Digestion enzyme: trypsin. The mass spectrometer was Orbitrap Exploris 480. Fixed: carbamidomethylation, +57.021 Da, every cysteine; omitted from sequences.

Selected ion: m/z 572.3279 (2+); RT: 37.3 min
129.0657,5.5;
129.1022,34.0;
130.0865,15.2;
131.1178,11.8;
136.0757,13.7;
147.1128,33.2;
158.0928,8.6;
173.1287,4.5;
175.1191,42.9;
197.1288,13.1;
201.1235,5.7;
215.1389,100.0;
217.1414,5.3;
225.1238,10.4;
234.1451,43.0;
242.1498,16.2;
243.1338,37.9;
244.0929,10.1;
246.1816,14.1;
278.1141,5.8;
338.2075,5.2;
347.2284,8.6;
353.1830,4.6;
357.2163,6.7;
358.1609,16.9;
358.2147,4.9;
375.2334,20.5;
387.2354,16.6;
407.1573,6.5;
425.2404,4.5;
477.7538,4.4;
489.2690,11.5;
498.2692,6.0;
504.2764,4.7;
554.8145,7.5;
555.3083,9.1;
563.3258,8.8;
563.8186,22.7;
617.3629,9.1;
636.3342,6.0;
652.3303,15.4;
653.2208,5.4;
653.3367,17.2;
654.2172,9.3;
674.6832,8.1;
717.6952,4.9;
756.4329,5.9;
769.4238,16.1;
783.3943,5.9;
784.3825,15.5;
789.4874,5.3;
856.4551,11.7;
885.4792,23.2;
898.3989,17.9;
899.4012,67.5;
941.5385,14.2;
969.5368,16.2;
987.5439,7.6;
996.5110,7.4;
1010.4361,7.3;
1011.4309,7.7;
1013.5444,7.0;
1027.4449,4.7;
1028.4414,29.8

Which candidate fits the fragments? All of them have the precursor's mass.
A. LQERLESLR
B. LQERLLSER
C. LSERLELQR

A (LQERLESLR).

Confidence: almost certain, 99%
Ions assigned: [(175.1191, "y1"), (885.4792, "y7-17"), (563.8186, "p-17(2+)"), (375.2334, "y3"), (387.2354, "y6(2+)"), (969.5368, "b8"), (242.1498, "b2"), (769.4238, "b6"), (941.5385, "a8"), (856.4551, "b7"), (225.1238, "b2-17"), (617.3629, "y5"), (563.3258, "p-18(2+)"), (158.0928, "y1-17"), (1013.5444, "y8-17"), (756.4329, "y6-17"), (504.2764, "y4"), (353.1830, "b3-18")]